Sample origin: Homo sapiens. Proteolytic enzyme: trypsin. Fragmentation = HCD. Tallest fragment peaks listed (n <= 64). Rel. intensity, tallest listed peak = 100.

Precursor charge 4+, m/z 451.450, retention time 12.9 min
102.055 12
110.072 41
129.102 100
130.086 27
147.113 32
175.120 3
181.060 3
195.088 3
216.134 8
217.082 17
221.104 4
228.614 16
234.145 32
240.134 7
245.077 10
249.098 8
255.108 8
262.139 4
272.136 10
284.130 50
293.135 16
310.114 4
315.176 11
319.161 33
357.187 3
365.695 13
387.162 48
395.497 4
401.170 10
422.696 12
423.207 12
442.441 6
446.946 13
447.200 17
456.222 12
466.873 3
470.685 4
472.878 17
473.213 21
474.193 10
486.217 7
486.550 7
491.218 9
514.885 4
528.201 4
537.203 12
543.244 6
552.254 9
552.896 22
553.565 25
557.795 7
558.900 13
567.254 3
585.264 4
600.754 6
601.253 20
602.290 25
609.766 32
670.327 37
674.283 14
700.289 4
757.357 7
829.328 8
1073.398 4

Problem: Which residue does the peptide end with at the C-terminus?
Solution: It is lysine (K).

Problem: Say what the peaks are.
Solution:
147.113	y1
262.139	y2
319.161	y3
456.222	y4
228.614	y4++
585.264	y5
293.135	y5++
700.289	y6
829.328	y7
1073.398	y9
537.203	y9++
601.253	y10++
401.170	y10+++
472.878	y12+++
422.696	y14++++
272.136	b2
387.162	b3
474.193	b4
602.290	b5
365.695	b6++
423.207	b7++
552.254	b9++
609.766	b10++
674.283	b11++
552.896	b14+++
129.102	y1-H2O
130.086	y1-NH3
567.254	y5-H2O
284.130	y5-H2O++
470.685	y8-H2O++
528.201	y9-H2O++
255.108	b2-NH3
357.187	b6-NH3++
543.244	b9-H2O++
600.754	b10-H2O++
446.946	p-H2O++++
447.200	p-NH3++++
195.088	HG internal
216.134	SK internal
217.082	DE-CO internal
245.077	DE internal
310.114	HGD internal
102.055	immonium E
110.072	immonium H
473.213	y12+++ 13C

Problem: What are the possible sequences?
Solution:
* DRDSKKDEEDEHGDK: near certain, 99%